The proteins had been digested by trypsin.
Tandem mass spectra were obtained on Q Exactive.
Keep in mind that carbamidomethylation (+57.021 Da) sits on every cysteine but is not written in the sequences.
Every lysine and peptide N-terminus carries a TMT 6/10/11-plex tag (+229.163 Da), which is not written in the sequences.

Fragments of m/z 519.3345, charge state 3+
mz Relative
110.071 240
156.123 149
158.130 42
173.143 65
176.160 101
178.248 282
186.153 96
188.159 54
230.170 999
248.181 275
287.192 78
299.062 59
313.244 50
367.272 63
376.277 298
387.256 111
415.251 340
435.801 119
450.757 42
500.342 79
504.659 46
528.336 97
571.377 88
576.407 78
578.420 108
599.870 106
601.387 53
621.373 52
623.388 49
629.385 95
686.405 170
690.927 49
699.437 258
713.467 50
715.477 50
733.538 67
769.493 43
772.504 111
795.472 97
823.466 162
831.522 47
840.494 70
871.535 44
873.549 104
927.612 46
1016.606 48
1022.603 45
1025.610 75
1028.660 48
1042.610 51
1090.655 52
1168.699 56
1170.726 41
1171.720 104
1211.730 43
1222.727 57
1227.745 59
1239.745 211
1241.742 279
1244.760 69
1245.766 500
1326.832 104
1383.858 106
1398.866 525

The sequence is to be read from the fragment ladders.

A neutral mass of 1554.982 Da follows from the precursor at m/z 519.3345 with charge 3+.

The y series goes from the C-terminus, and its starting value is water plus a proton (19.018):
y1 376.277: +357.259 = K(+229.16)
y2 733.538: +357.261 = K(+229.16)
y4 927.612: +194.074 = maybe G + H; order not shown
y5 1028.660: +101.048 = T
MH+ exceeds the last y ion by 527.33, corresponding to an unassigned stretch

The b series goes from the N-terminus, and its starting value is a proton (1.007):
b1 287.192: +286.185 = G with the terminal +229.16
b2 415.251: +128.059 = Q
b3 528.336: +113.085 = L/I
b4 629.385: +101.049 = T
b5 686.405: +57.020 = G
b6 823.466: +137.061 = H
Taking water and the last b ion from MH+ leaves 714.51 = possibly K(+229.16) + K(+229.16)

With a calculated mass of 1554.981 Da, GQLTGHKK is the matched peptide. Caveat: nothing in these steps tells L from I.

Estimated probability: 0.99
Peak assignments: immonium H at 110.071; whole tag at 230.170; b1 at 287.192; y2^2+ at 367.272; y1 at 376.277; a2 at 387.256; b2 at 415.251; y3^2+ at 435.801; a3 at 500.342; b3 at 528.336; y6^2+ at 571.377; a4 at 601.387; b4 at 629.385; b5 at 686.405; y2 at 733.538; a6 at 795.472; b6 at 823.466; y4 at 927.612; y5 at 1028.660